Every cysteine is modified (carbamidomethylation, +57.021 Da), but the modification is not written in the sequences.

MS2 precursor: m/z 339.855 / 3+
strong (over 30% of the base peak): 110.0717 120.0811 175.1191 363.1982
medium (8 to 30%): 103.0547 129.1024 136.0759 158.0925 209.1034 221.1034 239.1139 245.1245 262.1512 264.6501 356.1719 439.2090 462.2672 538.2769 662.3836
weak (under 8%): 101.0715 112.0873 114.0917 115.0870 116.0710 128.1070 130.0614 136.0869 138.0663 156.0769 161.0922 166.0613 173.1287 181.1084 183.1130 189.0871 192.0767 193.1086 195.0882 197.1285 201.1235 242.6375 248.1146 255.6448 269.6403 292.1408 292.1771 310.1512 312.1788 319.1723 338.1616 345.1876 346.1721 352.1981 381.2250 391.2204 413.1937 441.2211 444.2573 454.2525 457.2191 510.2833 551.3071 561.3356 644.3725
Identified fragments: 110.0717 immonium H, 112.0873 immonium R-NH3, 120.0811 immonium F, 158.0925 y1-NH3+, 161.0922 internal-TS-CO, 173.1287 internal-TV-CO, 175.1191 y1+, 181.1084 internal-AH-CO, 183.1130 internal-TV-H2O, 189.0871 internal-TS, 201.1235 internal-TV, 209.1034 internal-AH, 221.1034 internal-HT-H2O, 239.1139 internal-HT, 245.1245 y2-NH3+, 262.1512 y2+, 269.6403 b5-H2O++, 292.1408 internal-AHT-H2O, 310.1512 internal-AHT, 338.1616 b3-H2O+, 345.1876 y3-H2O+, 346.1721 y3-NH3+, 356.1719 b3+, 363.1982 y3+, 391.2204 y7-H2O++, 439.2090 b4-H2O+, 444.2573 y4-H2O+, 457.2191 b4+, 462.2672 y4+, 538.2769 b5-H2O+, 561.3356 y5+, 644.3725 y6-H2O+, 662.3836 y6+
Peptide call: FAHTVVTSR (99%)
Modifications: none
Bond coverage: 6 of 8
Residues whose order the peaks leave open: F1-H3

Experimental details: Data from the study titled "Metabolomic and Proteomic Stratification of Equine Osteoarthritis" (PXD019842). Sample source (organism): Equus caballus. Recorded for this sample: material: synovial fluid; extract: ProteoMiner depleted. Protein cleavage by trypsin. Acquired on Q Exactive.